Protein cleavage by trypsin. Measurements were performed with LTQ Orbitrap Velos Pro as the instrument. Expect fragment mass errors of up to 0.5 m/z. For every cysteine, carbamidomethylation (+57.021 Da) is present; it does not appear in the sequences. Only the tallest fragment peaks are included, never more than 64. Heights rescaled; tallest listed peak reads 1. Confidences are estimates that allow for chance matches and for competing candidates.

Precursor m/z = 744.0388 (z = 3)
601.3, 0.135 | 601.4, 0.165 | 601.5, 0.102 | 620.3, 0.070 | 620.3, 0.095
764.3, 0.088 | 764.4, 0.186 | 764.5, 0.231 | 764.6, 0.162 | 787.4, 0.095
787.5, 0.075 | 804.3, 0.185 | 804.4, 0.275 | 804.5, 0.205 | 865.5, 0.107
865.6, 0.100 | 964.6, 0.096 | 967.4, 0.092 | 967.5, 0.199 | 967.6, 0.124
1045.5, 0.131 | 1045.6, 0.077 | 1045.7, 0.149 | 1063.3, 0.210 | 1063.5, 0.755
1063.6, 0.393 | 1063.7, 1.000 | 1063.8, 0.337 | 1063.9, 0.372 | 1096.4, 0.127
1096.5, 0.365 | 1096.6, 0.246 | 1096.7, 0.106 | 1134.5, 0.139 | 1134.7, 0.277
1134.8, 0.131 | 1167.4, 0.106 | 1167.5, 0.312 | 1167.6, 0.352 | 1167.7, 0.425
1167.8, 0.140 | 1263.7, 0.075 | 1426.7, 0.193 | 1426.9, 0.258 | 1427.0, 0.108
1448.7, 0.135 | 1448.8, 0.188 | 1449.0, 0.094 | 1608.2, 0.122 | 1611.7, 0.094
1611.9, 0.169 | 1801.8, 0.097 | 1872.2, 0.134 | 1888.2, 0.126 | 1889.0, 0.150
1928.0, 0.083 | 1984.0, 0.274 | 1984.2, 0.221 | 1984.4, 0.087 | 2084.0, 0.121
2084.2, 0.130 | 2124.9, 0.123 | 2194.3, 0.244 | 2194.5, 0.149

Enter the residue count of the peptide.
It contains 20 residues.

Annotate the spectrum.
y6 601.4; y7 764.5; y8 865.5; y10 1063.7; y11 1134.7; y12 1263.7; y13 1426.9; b5 620.3; b7 804.4; b8 967.5; b9 1096.5; b10 1167.7; b17 1928.0; b17++ 964.6; b19 2084.2; y10-H2O 1045.6; b7-NH3 787.4; b13-H2O 1448.7; b14-H2O 1611.9

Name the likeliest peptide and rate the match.
NNIDYALYEAPTTYGQIGVK
Confidence: confident, 99%

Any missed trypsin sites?
Zero missed sites.

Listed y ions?
y6, y7, y8, y10, y11, y12 and y13.

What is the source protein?
Small ribosomal subunit protein uS3 (rpsC, Q6MSN1, Mycoplasma mycoides), residues 183 to 202.